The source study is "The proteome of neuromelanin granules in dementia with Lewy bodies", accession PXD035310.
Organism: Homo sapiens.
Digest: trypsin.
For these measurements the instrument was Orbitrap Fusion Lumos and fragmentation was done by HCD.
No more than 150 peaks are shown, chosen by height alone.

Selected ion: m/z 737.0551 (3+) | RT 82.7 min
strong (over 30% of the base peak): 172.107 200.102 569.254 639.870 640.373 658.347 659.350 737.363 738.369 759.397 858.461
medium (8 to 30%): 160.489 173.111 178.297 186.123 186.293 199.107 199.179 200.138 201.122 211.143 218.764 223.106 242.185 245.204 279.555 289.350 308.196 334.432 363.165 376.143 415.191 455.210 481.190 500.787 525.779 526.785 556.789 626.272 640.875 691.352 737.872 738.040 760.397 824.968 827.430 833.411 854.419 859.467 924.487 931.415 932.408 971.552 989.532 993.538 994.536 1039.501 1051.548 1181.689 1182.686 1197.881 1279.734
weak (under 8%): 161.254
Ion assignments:
658.347  y6
759.397  y7 +T
858.461  y8 +V
971.552  y9 +L
1181.689  y11 +PL
639.870  y12^2 +P
200.102  b2 +(cam)-AA
363.165  b3 +Y
931.415  b8
200.138  y2-H2O
201.122  y2-NH3
172.107  a2
199.107  internal-TP
211.143  internal-PL
308.196  internal-PPL
415.191  internal-SQQA
455.210  internal-PDLE
569.254  internal-PDLEN
173.111  a2+i
640.373  y12^2+i
640.875  y12^2+2i
659.350  y6+i
760.397  y7+i
859.467  y8+i
1182.686  y11+i
ID: (cam)-AAYPDLENPPLLVTPSQQAK
Chance of being right: 35%
Neutral mass: 2208.143 Da